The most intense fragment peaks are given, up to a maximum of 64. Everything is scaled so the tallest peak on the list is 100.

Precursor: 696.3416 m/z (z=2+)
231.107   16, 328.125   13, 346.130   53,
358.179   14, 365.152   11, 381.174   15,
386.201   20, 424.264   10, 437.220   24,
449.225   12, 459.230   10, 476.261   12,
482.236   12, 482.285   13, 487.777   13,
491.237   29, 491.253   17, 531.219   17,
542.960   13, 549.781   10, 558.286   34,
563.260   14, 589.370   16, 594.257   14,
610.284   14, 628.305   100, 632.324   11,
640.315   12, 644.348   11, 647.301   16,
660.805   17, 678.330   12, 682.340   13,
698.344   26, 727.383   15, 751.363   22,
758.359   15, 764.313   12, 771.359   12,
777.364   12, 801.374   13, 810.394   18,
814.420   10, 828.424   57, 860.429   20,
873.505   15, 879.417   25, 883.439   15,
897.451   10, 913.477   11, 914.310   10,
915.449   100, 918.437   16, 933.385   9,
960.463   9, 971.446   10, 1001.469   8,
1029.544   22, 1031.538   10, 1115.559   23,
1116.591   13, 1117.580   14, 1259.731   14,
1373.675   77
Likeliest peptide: EFSLSTVHSQEK
Confidence in the match: 99%
Chemical formula: C60H94N16O22
Calculated monoisotopic mass: 1390.6729 Da
Error: -3.0 ppm
Protein match: Peroxisomal ATPase PEX1 (Pex1, Q5BL07)
Organism: Mus musculus
Measured neutral mass: 1390.669 Da
Fragment annotation: 386.20 y3-18; 449.23 y8-18^2+; 459.23 b4-18; 491.25 y4; 549.78 y10-17^2+; 558.29 y10^2+; 610.28 y5-18; 628.31 y5; 647.30 b6-18; 727.38 y6; 828.42 y7; 883.44 b8-18; 897.45 y8-18; 915.45 y8; 1115.56 y10

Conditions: Taxonomy: Mus musculus. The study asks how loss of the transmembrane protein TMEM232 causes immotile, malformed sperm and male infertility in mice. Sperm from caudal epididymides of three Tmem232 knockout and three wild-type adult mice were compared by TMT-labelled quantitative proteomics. Conditions of this sample: material: sperm from caudal epididymis; time: 8 weeks old; multiplexed genotypes: Tmem232 knockout and wild type. Proteins were digested with trypsin. Tandem mass spectra were obtained on timsTOF Pro. Fragment m/z values are singly charged equivalents where a charge could be assigned, and as recorded otherwise.